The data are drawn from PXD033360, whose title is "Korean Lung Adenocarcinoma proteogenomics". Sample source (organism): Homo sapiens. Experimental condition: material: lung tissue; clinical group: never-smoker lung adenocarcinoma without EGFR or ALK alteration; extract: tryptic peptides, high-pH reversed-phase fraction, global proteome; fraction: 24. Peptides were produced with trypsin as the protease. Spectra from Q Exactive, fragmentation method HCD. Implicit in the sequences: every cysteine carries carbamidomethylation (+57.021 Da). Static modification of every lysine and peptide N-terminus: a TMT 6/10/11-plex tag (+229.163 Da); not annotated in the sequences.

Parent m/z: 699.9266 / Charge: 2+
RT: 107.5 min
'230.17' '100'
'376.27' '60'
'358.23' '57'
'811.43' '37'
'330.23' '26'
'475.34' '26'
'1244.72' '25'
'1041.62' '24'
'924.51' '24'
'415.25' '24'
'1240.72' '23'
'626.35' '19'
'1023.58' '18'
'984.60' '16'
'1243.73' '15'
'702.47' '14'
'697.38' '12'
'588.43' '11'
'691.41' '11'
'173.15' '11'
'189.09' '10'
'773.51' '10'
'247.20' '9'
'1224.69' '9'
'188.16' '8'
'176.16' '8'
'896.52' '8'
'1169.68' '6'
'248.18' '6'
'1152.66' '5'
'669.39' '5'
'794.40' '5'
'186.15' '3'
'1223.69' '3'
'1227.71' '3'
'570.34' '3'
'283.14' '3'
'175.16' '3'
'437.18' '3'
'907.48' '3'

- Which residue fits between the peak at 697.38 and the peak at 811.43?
  The gap comes to 114.05. The residue that fits is asparagine (N), residue mass 114.04.

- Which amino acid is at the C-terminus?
  Lysine, symbol K.

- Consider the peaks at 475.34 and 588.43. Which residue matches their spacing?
  Taking the difference yields 113.09, in agreement with leucine or isoleucine (L/I), residue mass 113.08.

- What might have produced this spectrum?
  QGPNANLVK
Posterior probability: 99%
Could also be: none

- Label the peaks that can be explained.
  230.17 cleaved tag; 283.14 internal PNA; 330.23 a1; 358.23 b1; 376.27 y1; 415.25 b2; 475.34 y2; 588.43 y3; 626.35 b4; 669.39 a5; 691.41 precursor-NH3++; 697.38 b5; 702.47 y4; 773.51 y5; 794.40 b6-NH3; 811.43 b6; 896.52 a7; 907.48 b7-NH3; 924.51 b7; 984.60 y7; 1023.58 b8; 1041.62 y8